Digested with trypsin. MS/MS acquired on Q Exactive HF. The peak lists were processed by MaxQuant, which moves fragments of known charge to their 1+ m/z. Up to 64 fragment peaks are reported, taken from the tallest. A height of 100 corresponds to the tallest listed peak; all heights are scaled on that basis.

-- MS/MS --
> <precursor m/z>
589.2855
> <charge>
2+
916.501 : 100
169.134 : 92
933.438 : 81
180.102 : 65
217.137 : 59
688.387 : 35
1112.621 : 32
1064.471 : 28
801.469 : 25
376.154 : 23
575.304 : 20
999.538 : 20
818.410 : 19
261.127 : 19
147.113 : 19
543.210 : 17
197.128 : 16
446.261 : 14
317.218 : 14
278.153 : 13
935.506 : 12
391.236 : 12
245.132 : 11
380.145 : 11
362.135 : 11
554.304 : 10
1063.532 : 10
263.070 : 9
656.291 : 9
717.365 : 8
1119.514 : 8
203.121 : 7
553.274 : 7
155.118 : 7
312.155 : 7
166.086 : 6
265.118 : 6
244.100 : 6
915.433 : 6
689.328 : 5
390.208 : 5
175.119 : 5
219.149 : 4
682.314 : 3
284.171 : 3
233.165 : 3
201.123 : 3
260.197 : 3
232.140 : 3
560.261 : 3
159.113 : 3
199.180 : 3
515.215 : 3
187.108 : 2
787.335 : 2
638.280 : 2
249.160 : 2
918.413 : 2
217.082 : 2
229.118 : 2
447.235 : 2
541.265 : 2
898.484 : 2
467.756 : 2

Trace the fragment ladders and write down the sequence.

The precursor ion (m/z 589.2855, charge 2+) has a neutral mass of 1176.556 Da.

The y ladder begins at 19.018 (water plus a proton) and is read from the C-terminus:
y1 147.113: +128.095 = K
y2 278.153: +131.040 = M
y3 391.236: +113.083 = L/I
y4 554.304: +163.068 = Y
y5 717.365: +163.061 = Y
y6 818.410: +101.045 = T
y7 933.438: +115.028 = D
y8 1064.471: +131.033 = M
The last y ion falls 113.09 short of MH+, which corresponds to L/I

b series, read from the N-terminus, starting from a proton (1.007):
b2 245.132: +244.125 = a gap, perhaps F + P, or L/I + M
b? 787.335: +542.203 = a stretch that the mass alone does not identify
(MH+ - H2O) less the final b ion: 372.22 = a stretch that the mass alone does not identify

The matching peptide is LMDTYYLMK; 1176.556 Da is its calculated mass. These steps cannot tell L from I.

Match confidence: high
Fragment matches:
mz,ion
147.113,y1
217.137,a2
245.132,b2
261.127,y2-17
278.153,y2
362.135,int(DTY-18)
380.145,int(DTY)
391.236,y3
541.265,int(TYYL)
543.210,int(DTYY)
554.304,y4
717.365,y5
787.335,b6
818.410,y6
915.433,y7-18
933.438,y7
1064.471,y8